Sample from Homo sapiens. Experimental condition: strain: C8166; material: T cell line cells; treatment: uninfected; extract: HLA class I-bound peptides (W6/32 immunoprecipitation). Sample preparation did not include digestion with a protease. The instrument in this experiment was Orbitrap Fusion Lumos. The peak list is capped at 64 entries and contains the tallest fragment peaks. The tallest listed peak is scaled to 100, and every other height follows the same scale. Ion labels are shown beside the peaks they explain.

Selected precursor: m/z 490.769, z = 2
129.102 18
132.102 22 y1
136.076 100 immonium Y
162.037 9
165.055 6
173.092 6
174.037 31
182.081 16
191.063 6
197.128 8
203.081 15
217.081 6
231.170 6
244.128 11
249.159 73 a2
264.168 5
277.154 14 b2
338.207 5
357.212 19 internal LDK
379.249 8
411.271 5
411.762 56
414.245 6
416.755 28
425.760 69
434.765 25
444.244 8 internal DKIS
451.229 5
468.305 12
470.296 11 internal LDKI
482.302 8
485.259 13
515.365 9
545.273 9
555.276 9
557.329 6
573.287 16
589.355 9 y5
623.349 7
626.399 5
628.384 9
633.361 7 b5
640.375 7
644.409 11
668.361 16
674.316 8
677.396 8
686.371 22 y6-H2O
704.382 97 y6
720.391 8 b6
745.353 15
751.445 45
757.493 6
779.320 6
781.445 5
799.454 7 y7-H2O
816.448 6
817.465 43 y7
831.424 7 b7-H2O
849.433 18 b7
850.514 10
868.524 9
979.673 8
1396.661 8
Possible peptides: {"YLDKISEL": 0.98}
PTMs: none
Molecular formula: C45H73N9O15
Theoretical neutral mass: 979.5226 Da
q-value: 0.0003
From protein: ORC ubiquitin ligase 1 (OBI1, Q5W0B1)
Location: 534-541
Measured neutral mass: 979.523 Da
Order not fixed by the main ion series: K4-I5